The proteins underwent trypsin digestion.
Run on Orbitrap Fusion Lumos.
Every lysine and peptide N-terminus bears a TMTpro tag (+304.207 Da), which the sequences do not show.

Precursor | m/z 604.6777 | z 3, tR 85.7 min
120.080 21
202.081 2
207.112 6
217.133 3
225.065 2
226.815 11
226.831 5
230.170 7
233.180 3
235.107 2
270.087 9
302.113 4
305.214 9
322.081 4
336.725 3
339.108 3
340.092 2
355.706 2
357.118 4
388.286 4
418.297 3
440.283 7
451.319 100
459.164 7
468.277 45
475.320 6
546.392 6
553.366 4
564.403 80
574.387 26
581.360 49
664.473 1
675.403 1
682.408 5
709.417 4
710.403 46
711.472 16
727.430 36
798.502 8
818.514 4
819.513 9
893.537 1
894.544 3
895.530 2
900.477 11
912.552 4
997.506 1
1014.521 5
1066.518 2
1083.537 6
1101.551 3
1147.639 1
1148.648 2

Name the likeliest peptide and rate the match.
YLEW[+3.9949]NSFLK (confidence 0.90)

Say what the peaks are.
451.319 (y1), 564.403 (y2), 581.360 (b2), 710.403 (b3), 468.277 (b1), 120.080 (immonium F), 711.472 (y3), 900.477 (b4), 305.214 (intact tag), 798.502 (y4), 440.283 (a1), 207.112 (internal-SF-CO), 546.392 (y2-H2O), 1083.537 (b6-H2O), 682.408 (a3), 1014.521 (b5), 912.552 (y5), 553.366 (a2), 1101.551 (b6), 202.081 (internal-NS), 235.107 (internal-SF)

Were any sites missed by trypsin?
Zero missed sites.

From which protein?
ABC-type Dipeptide transport protein, periplasmic (dppA, Q6MQU9), residues 414 to 422.